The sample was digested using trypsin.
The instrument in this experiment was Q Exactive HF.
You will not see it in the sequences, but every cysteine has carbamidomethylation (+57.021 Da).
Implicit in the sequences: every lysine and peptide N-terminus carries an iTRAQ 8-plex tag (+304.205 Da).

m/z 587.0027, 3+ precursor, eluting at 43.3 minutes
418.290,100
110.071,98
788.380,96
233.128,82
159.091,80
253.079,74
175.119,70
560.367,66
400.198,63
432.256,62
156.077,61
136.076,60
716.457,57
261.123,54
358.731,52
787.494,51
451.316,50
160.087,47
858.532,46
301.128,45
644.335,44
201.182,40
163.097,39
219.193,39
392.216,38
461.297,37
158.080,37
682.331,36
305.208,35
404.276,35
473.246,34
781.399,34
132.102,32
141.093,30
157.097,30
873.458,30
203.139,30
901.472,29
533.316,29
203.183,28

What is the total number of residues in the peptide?
Residue count: 16.

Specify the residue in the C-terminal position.
Arginine, i.e. R.

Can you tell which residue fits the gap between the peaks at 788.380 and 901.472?
The difference is 113.092, which corresponds to leucine or isoleucine (L/I), residue mass 113.084.

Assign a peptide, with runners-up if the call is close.
VGVVGAALGSPDASVR
How sure: almost certain
Close rivals: none close

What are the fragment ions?
175.119 y1
404.276 b1
432.256 y4
461.297 b2
560.367 b3
644.335 y6
716.457 b5
787.494 b6
788.380 y8
858.532 b7
901.472 y9

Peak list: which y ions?
y1, y4, y6, y8 and y9.